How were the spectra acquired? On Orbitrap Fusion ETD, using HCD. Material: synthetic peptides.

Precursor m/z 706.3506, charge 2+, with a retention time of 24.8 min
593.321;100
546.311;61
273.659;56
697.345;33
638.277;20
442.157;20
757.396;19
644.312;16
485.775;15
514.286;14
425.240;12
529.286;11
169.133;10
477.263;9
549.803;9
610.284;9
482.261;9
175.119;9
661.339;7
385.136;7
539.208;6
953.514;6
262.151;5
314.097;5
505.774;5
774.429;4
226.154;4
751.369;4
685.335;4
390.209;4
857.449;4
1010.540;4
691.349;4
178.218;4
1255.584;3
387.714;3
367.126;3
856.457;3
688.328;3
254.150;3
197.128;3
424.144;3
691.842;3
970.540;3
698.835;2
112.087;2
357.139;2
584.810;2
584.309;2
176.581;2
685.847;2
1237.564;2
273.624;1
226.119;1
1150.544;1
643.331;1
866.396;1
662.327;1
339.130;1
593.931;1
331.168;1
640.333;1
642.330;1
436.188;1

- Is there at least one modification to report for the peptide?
  Yes, this peptide carries cyclisation to pyroglutamate on the N-terminus.

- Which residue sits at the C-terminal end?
  R, that is, arginine.

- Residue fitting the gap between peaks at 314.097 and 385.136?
  The observed gap, 71.039, agrees with the residue mass of alanine (A), 71.037.

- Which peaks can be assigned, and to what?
  Imm-R-NH3 at 112.087; PV-CO internal at 169.133; y1 at 175.119; PV internal at 197.128; AGP internal at 226.119; GPV internal at 254.150; y2 at 262.151; b3 at 314.097; a4 at 357.139; b4-H2O at 367.126; b4 at 385.136; y7²⁺ at 387.714; b5-H2O at 424.144; PVLD internal at 425.240; b5 at 442.157; y9-NH3²⁺ at 477.263; PVLDG internal at 482.261; y9²⁺ at 485.775; y10-NH3²⁺ at 505.774; y10²⁺ at 514.286; y5-NH3 at 529.286; b6 at 539.208; y5 at 546.311; y11²⁺ at 549.803; y12-H2O²⁺ at 584.309; y12-NH3²⁺ at 584.810; y12²⁺ at 593.321; b13-H2O²⁺ at 610.284; b7 at 638.277; y13-NH3²⁺ at 642.330; y6-H2O at 643.331; y6-NH3 at 644.312; y6 at 661.339; parent-H2O²⁺ at 697.345; b8 at 751.369; y7-NH3 at 757.396; y7 at 774.429; y8-NH3 at 856.457; b9 at 866.396; y9-NH3 at 953.514; y9 at 970.540; y10-NH3 at 1010.540; b12 at 1150.544; b13 at 1237.564

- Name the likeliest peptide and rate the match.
  1. [-17.0265]-QDSAGPVLDGARSR [very strong]

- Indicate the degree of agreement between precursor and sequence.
  Using the theoretical m/z of 706.3499, one obtains an error of +1.1 ppm.

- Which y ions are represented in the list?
  y1, y2, y5, y6, y7, y9, y10, y11 and y12.

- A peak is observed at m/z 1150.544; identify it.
  m/z 1150.544 is labelled b12, which refers to the first 12 residues (QDSAGPVLDGAR), charge 1+.